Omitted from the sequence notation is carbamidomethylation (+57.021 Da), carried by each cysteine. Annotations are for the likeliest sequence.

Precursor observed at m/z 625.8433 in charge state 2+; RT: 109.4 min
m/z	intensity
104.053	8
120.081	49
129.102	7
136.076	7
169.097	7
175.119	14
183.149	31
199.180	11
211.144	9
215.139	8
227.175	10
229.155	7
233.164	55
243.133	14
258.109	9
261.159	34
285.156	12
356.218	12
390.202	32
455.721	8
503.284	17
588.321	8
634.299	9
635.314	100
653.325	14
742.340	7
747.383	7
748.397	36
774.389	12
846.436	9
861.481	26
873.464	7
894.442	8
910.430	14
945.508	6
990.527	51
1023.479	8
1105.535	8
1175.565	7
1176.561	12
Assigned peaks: 175.12 [y1 +R], 635.31 [y5], 748.40 [y6 +L], 861.48 [y7 +L], 990.53 [y8 +E], 261.16 [b2 +FL], 390.20 [b3 +E], 503.28 [b4 +L], 233.16 [a2], 183.15 [internal-LP-CO], 199.18 [internal-LL-CO], 211.14 [internal-LP], 215.14 [internal-LE-CO], 227.18 [internal-LL], 243.13 [internal-LE], 356.22 [internal-LEL], 120.08 [immonium F], 136.08 [immonium Y]
Call: FLELLPYAER
ID confidence: almost certain, 99%
Mods: none; Molecular formula: C60H91N13O16; Calculated monoisotopic mass: 1249.6707 Da; Precursor error: +1.1 ppm; Backbone bonds with an ion: 5 of 9; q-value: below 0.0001; Source protein: DUF3830 family protein (pRL100064, Q1M870); Species: Rhizobium johnstonii; Precursor neutral mass: 1249.672 Da

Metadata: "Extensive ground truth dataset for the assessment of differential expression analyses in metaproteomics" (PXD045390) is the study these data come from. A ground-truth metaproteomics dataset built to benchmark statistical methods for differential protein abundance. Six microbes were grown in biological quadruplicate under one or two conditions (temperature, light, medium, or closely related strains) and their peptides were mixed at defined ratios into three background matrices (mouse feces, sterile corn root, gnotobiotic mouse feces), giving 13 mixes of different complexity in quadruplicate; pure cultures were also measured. The peptides result from digestion with trypsin. MS instrument: Orbitrap Exploris 480 | fragmentation: HCD.